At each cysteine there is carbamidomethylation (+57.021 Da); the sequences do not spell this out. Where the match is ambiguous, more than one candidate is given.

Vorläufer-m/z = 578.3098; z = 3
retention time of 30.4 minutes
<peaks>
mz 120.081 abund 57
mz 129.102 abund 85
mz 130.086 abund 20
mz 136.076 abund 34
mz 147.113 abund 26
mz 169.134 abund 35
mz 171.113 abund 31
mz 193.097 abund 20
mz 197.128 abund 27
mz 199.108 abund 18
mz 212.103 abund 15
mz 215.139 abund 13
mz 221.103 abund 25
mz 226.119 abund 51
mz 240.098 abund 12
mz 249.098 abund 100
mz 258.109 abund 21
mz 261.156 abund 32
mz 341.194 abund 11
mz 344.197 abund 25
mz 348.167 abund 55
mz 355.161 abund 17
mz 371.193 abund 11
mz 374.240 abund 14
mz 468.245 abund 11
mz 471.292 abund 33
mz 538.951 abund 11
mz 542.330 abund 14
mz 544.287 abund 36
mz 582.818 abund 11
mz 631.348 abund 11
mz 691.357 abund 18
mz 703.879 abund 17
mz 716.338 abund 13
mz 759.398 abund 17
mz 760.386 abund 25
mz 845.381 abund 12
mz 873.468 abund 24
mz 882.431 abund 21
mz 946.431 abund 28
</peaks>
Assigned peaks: 147.113 y1 +K, 261.156 y2 +N, 374.240 y3 +I, 760.386 y6 +EQE, 873.468 y7 +L, 582.818 y9 2+ +YK, 703.879 y11 2+ +EI, 199.108 b2 +TP, 129.102 y1-H2O, 130.086 y1-NH3, 759.398 y12-NH3 2+, 171.113 a2, 355.161 PQE internal, 371.193 QEI internal, 468.245 PQEI internal, 136.076 imm. Y
ID: TPQEIYKLEQEINK - secure
Formula: C77H125N19O26
Precursor error: +1.9 ppm
Intensity explained: 37%
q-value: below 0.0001
Organism: Aliivibrio salmonicida

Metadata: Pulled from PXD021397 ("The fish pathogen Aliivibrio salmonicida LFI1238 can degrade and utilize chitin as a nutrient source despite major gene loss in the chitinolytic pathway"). Species sampled: Aliivibrio salmonicida LFI1238. Sample details: strain: LFI1238; medium: minimal medium with 1% beta-chitin as sole carbon source; time: mid-exponential phase. Protein cleavage by trypsin. Acquisition details: instrument Q Exactive, fragmentation HCD.